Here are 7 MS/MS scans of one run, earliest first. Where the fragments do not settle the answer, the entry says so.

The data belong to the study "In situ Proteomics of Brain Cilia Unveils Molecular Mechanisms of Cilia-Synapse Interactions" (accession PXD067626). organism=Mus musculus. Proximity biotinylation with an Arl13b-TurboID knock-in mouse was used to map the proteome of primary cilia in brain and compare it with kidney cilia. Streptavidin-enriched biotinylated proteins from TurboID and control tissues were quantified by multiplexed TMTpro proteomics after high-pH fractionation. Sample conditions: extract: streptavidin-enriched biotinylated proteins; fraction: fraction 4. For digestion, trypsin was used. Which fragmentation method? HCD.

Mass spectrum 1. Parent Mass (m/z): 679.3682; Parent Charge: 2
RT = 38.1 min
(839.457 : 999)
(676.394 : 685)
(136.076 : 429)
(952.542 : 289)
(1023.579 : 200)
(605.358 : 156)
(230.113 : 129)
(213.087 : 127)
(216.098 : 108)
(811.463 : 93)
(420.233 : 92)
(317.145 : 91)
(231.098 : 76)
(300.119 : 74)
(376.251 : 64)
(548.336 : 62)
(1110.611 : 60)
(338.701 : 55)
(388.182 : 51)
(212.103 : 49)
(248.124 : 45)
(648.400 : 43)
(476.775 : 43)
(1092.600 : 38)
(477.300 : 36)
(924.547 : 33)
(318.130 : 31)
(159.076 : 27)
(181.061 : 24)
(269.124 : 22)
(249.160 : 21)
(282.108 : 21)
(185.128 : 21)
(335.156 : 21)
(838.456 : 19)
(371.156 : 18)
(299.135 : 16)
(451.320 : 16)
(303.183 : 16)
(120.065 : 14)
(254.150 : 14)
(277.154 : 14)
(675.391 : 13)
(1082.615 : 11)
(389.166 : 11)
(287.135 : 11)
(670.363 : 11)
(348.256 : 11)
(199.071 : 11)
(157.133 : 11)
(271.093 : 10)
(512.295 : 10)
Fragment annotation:
120.065	y1
248.124	y2
335.156	y3
376.251	b1
477.300	b2
548.336	b3
605.358	b4
676.394	b5
839.457	b6
952.542	b7
1023.579	b8
1110.611	b9
230.113	y2-H2O
231.098	y2-NH3
317.145	y3-H2O
318.130	y3-NH3
388.182	y4-H2O
389.166	y4-NH3
1092.600	b9-H2O
348.256	a1
648.400	a5
811.463	a6
924.547	a7
1082.615	a9
670.363	parent-H2O²⁺
157.133	int IA-CO
159.076	int AS
185.128	int IA
216.098	int SQ
249.160	int YI-CO
269.124	int ASQ-H2O
277.154	int YI
287.135	int ASQ
136.076	Imm-Y
Candidates:
#1 (+304.21)-ATAGAYIASQT 99%
Modifications: a TMTpro tag on the N-terminus; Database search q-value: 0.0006; Residues whose order the peaks leave open: none

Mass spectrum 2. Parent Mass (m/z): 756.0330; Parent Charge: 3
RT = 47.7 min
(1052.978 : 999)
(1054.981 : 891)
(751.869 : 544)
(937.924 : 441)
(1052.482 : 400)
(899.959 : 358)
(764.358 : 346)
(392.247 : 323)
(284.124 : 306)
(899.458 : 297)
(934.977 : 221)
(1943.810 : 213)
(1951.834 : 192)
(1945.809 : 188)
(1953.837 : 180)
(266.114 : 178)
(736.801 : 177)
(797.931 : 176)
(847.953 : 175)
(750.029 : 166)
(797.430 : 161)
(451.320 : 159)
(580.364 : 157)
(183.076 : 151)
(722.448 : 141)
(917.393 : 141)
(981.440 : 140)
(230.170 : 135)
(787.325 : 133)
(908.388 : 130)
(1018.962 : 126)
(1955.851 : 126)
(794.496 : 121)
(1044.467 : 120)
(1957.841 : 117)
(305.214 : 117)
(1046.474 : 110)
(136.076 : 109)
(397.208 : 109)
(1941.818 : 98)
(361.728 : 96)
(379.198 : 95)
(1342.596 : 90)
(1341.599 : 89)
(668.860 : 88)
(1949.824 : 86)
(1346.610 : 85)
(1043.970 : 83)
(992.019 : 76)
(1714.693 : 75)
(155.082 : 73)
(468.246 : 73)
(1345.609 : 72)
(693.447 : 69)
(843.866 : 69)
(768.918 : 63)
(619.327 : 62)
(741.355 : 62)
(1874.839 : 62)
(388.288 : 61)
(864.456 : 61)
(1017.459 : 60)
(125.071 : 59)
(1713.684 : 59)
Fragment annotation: -
Candidates: none found

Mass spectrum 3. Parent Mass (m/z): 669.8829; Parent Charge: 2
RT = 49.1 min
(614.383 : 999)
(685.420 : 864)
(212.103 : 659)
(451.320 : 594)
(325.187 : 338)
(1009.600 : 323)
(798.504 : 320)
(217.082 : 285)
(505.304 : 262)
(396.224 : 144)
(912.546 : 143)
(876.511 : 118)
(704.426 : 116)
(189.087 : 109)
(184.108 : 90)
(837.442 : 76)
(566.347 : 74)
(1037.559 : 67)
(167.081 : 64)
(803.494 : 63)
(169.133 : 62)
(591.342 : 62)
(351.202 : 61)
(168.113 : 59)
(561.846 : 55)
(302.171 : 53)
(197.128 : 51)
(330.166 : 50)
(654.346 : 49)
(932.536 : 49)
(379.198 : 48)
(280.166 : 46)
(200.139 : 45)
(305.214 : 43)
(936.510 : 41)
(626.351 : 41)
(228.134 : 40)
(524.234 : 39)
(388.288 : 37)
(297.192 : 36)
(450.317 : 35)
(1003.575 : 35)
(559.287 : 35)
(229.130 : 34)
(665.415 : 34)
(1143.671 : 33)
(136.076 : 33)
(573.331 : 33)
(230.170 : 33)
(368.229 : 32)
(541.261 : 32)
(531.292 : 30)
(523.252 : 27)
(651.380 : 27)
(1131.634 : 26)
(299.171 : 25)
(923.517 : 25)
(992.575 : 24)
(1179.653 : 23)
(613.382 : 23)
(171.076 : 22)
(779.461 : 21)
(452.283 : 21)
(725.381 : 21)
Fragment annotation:
451.320	y1
614.383	y2
685.420	y3
798.504	y4
912.546	y5
1009.600	y6
505.304	y6²⁺
561.846	y7²⁺
217.082	b2
330.166	b3
541.261	b5
654.346	b6
725.381	b7
992.575	y6-NH3
523.252	b5-H2O
524.234	b5-NH3
189.087	a2
302.171	a3
626.351	a6
184.108	int PN-CO
200.139	int NL-CO
212.103	int PN
228.134	int NL
299.171	int NLA
325.187	int LPN
396.224	int PNLA
559.287	int PNLAY
136.076	Imm-Y
305.214	tag ion
Candidates:
#1 SELPNLAYK(+304.21) 99%
Modifications: a TMTpro tag on K9; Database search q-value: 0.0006; Residues whose order the peaks leave open: S1-E2

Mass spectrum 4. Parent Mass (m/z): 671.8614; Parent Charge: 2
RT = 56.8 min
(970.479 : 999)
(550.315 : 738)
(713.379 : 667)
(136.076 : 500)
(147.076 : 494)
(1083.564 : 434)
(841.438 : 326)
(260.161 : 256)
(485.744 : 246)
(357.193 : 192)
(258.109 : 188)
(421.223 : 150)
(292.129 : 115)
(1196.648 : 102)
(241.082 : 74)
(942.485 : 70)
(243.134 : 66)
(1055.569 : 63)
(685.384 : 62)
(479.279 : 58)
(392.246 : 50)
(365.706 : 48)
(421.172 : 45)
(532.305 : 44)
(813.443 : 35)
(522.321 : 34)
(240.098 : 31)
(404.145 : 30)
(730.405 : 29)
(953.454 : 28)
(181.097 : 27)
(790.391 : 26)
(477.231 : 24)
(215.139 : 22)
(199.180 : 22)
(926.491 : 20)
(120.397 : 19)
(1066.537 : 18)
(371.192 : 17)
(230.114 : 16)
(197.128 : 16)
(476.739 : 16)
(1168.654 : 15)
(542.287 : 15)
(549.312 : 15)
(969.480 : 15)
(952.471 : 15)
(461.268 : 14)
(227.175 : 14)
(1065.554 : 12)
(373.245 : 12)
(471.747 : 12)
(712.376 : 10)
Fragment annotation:
147.076	y1
260.161	y2
373.245	y3
392.246	b1
479.279	b2
550.315	b3
713.379	b4
841.438	b5
970.479	b6
1083.564	b7
1196.648	b8
243.134	y2-NH3
461.268	b2-H2O
532.305	b3-H2O
952.471	b6-H2O
953.454	b6-NH3
1065.554	b7-H2O
1066.537	b7-NH3
522.321	a3
685.384	a4
813.443	a5
942.485	a6
1055.569	a7
1168.654	a8
199.180	int LL-CO
227.175	int LL
230.114	int QE-CO
240.098	int QE-H2O
258.109	int QE
292.129	int YQ
371.192	int QEL
421.172	int YQE
136.076	Imm-Y
Candidates:
#1 (+304.21)-SSAYQELLQ 99%
Modifications: a TMTpro tag on the N-terminus; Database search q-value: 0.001; Residues whose order the peaks leave open: none

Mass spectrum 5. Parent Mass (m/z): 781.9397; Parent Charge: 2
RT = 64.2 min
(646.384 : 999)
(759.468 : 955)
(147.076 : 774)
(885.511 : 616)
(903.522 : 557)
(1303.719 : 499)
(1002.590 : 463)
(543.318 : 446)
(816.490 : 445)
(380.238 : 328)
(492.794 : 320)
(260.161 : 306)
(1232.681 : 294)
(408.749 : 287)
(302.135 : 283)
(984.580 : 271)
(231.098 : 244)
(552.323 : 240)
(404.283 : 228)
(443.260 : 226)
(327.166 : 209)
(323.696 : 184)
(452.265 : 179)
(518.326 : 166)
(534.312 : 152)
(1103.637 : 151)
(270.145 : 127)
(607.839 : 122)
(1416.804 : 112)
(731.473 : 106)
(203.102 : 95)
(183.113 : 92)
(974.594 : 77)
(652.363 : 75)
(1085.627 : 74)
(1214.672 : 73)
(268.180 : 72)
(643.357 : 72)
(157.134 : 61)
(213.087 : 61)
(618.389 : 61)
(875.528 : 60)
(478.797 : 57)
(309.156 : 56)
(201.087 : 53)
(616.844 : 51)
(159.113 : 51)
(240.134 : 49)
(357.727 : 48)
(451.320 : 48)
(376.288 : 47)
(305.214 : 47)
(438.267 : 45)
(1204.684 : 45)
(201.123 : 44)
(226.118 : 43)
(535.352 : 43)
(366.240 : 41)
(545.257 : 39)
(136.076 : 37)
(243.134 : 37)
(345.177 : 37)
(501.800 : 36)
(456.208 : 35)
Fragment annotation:
147.076	y1
260.161	y2
404.283	b1
518.326	b2
646.384	b3
759.468	b4
816.490	b5
903.522	b6
1002.590	b7
1103.637	b8
1232.681	b9
1303.719	b10
1416.804	b11
243.134	y2-NH3
885.511	b6-H2O
984.580	b7-H2O
1085.627	b8-H2O
1214.672	b9-H2O
376.288	a1
618.389	a3
731.473	a4
875.528	a6
974.594	a7
1204.684	a9
183.113	int VT-H2O
201.087	int EA
201.123	int VT
203.102	int TE-CO
213.087	int TE-H2O
231.098	int TE
302.135	int TEA
345.177	int GSVT
305.214	tag ion
Candidates:
#1 (+304.21)-VNQIGSVTEAIQ 99%
Modifications: a TMTpro tag on the N-terminus; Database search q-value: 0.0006; Residues whose order the peaks leave open: none

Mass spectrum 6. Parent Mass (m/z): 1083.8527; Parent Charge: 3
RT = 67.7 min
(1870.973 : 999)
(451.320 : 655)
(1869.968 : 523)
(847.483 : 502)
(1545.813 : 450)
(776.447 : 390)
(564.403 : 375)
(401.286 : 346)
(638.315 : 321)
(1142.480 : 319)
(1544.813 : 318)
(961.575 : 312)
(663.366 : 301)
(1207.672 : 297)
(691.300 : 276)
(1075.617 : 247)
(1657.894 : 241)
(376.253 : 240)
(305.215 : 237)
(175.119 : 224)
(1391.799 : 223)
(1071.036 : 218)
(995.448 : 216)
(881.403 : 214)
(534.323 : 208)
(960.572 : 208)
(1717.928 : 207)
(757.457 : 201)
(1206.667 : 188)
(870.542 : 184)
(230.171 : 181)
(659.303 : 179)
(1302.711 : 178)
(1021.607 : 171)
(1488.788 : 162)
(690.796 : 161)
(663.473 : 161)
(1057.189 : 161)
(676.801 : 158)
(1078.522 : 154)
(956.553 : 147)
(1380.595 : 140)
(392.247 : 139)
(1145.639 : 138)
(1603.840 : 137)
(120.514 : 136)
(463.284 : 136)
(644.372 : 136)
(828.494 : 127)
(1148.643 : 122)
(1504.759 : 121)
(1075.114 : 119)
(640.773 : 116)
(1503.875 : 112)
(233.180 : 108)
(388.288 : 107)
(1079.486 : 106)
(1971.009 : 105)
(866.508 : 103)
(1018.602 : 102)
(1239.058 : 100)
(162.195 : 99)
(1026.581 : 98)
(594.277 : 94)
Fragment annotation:
175.119	y1
401.286	y3
644.372	y5
757.457	y6
828.494	y7
956.553	y8
1302.711	y12
1544.813	y15
1657.894	y16
1869.968	y18
1971.009	y19
392.247	b1
638.315	b3
881.403	b5
995.448	b6
1142.480	b7
1380.595	b9
690.796	b9²⁺
305.215	tag ion
1545.813	y15 iso1
1870.973	y18 iso1
Candidates:
#1 (+304.21)-SMDNENM(+15.99)HTPDIGGQGTTSQAIQDIIR 99%
Modifications: a TMTpro tag on the N-terminus and oxidation on M7; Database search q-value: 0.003; Residues whose order the peaks leave open: M2-D3, N4-E5, P10-D11, G13-Q15, G16-S19, Q23-D24

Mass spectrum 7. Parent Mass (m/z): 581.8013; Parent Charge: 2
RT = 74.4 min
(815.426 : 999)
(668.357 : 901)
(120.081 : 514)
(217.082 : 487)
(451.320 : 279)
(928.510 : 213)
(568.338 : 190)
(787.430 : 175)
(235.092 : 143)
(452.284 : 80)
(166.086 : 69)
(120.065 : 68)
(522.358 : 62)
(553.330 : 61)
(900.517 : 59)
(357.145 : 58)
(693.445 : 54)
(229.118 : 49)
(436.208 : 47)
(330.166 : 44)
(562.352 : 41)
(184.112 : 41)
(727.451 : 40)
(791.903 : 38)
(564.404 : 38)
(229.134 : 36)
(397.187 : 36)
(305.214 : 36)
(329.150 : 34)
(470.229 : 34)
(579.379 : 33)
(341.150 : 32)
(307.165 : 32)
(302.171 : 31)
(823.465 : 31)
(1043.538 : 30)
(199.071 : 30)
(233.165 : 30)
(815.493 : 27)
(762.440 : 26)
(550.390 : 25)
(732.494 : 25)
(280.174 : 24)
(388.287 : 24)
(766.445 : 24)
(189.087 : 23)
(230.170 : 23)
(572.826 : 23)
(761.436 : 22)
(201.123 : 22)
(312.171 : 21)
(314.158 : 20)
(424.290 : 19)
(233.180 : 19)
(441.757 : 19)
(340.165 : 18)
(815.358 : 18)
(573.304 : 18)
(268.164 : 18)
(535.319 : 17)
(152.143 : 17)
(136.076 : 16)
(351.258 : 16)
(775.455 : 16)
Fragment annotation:
120.065	y1
235.092	y2
452.284	b1
553.330	b2
668.357	b3
815.426	b4
928.510	b5
1043.538	b6
217.082	y2-H2O
330.166	y3-H2O
535.319	b2-H2O
424.290	a1
787.430	a4
900.517	a5
201.123	int ID-CO
229.118	int ID
120.081	Imm-F
305.214	tag ion
Candidates:
#1 (+304.21)-FTDFIDT 98%
Modifications: a TMTpro tag on the N-terminus; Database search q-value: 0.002; Residues whose order the peaks leave open: none